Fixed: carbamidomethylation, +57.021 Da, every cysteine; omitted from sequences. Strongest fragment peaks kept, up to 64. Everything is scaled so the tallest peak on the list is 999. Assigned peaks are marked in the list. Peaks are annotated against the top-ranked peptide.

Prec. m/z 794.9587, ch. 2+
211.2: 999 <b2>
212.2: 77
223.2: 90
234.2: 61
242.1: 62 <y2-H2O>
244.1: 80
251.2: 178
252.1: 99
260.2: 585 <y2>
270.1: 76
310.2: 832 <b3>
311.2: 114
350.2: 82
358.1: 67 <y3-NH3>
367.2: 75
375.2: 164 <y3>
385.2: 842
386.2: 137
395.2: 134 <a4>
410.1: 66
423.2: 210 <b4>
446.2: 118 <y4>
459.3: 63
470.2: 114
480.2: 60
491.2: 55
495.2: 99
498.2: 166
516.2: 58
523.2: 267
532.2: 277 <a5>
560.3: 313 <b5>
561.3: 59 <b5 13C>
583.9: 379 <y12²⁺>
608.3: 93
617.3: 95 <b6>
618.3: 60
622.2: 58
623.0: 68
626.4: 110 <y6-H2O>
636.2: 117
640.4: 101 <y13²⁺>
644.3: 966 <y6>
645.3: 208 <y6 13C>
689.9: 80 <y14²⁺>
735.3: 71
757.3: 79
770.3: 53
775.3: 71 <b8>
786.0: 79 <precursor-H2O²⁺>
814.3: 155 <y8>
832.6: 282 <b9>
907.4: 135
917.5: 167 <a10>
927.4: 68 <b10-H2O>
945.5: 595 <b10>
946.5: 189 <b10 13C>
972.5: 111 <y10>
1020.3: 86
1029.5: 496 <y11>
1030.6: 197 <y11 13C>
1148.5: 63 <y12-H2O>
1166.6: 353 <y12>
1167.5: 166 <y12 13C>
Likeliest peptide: PLVLHGGTGIPTADIK - confident
Formula: C72H121N19O21; Error: +2.8 ppm; Protein: Probable fructose-bisphosphate aldolase (fbaA, P13243); Measured neutral mass: 1587.903 Da; Termini: one end was not made by the enzyme; Residues the ladder does not order: P1-L2, G7-T8, P11-T12, I15-K16

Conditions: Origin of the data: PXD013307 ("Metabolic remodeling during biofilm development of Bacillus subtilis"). Sample from Bacillus subtilis subsp. subtilis NCIB 3610 = ATCC 6051 = DSM 10. Conditions of this sample: strain: NCIB 3610; material: pellicle biofilm cells; time: 32 h. The proteins underwent trypsin digestion. The spectra were recorded with HCD fragmentation. Expect fragment mass errors of up to 0.5 m/z.